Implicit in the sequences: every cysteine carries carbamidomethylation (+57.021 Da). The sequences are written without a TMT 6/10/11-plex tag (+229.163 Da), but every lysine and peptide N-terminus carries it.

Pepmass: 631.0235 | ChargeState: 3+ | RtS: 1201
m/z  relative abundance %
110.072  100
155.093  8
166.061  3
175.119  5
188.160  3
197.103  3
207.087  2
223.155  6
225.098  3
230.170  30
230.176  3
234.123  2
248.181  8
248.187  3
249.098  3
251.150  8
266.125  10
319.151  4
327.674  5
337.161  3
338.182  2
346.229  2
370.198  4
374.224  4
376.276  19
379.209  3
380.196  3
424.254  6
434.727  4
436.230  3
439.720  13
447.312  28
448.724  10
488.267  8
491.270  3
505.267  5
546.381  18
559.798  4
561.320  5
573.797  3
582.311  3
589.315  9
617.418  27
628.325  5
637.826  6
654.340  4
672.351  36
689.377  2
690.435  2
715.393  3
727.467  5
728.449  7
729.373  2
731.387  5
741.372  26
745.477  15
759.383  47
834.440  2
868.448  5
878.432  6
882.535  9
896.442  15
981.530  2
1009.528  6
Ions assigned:
* 110.07 = immonium H
* 197.10 = internal-SH-CO
* 207.09 = internal-SH-H2O
* 223.16 = internal-HL-CO
* 225.10 = internal-SH
* 230.17 = cleaved tag
* 251.15 = internal-HL
* 266.13 = internal-HQ
* 337.16 = internal-HQA
* 338.18 = internal-SHL
* 346.23 = a2
* 374.22 = b2
* 376.28 = y1
* 379.21 = internal-LHQ
* 436.23 = internal-HQAV
* 439.72 = b7-H2O²⁺
* 447.31 = y2
* 448.72 = b7²⁺
* 488.27 = b3
* 505.27 = b8²⁺
* 546.38 = y3
* 561.32 = a4
* 573.80 = b9²⁺
* 589.32 = b4
* 617.42 = y4
* 637.83 = b10²⁺
* 654.34 = b5-H2O
* 672.35 = b5
* 728.45 = y5-NH3
* 731.39 = a6
* 741.37 = b6-H2O
* 745.48 = y5
* 759.38 = b6
* 868.45 = a7
* 878.43 = b7-H2O
* 882.54 = y6
* 896.44 = b7
* 981.53 = a8
* 1009.53 = b8
Peptide matches:
1. GSNTT(-18.01)SHLHQAVAK - 75%
2. GSNTTS(-18.01)HLHQAVAK - 10%
3. another sequence or form - 15%
Localization is not certain.
Source protein: Cytochrome b-c1 complex subunit 2, mitochondrial (UQCRC2, P22695)
Protein positions: 302-315
Taxon: Homo sapiens
Precursor neutral mass: 1890.049 Da

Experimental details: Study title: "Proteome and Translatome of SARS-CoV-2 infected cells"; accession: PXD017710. The sample analysed here came from Homo sapiens. Sample conditions: run type: fraction series; material: cells; fraction: 8. Peptides were generated by digestion with trypsin. Spectra were recorded on Q Exactive HF using HCD fragmentation.